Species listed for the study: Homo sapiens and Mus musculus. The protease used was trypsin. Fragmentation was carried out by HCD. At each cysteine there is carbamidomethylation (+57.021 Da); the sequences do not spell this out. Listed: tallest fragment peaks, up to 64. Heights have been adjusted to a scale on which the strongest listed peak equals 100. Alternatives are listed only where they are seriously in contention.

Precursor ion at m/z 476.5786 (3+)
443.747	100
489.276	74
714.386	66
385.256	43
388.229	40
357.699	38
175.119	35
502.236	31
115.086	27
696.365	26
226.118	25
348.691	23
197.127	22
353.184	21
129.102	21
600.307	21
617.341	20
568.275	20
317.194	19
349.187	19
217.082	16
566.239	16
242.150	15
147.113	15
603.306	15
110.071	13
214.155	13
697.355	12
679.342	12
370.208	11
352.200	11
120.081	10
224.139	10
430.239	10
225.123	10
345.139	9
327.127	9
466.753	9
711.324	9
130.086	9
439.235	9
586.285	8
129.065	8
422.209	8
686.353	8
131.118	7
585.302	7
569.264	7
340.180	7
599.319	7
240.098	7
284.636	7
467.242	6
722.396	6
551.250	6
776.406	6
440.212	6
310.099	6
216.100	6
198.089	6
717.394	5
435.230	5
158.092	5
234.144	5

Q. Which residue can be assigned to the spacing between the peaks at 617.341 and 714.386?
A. The two peaks differ by 97.045; this matches proline (P), residue mass 97.053.

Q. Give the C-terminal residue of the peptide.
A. Arginine (R).

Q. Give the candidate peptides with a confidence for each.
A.
  QLQSEQPQTAAAR - 99%

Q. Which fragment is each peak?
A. 175.119 y1+ | 317.194 y3+ | 388.229 y4+ | 489.276 y5+ | 617.341 y6+ | 714.386 y7+ | 357.699 y7++ | 242.150 b2+ | 370.208 b3+ | 586.285 b5+ | 158.092 y1-NH3+ | 599.319 y6-H2O+ | 600.307 y6-NH3+ | 697.355 y7-NH3+ | 348.691 y7-H2O++ | 349.187 y7-NH3++ | 224.139 b2-H2O+ | 225.123 b2-NH3+ | 352.200 b3-H2O+ | 353.184 b3-NH3+ | 439.235 b4-H2O+ | 440.212 b4-NH3+ | 568.275 b5-H2O+ | 569.264 b5-NH3+ | 214.155 a2+ | 198.089 internal QS-H2O | 216.100 internal QS | 217.082 internal SE | 226.118 internal QP | 327.127 internal QSE-H2O | 345.139 internal QSE

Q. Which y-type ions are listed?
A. y1, y3, y4, y5, y6 and y7.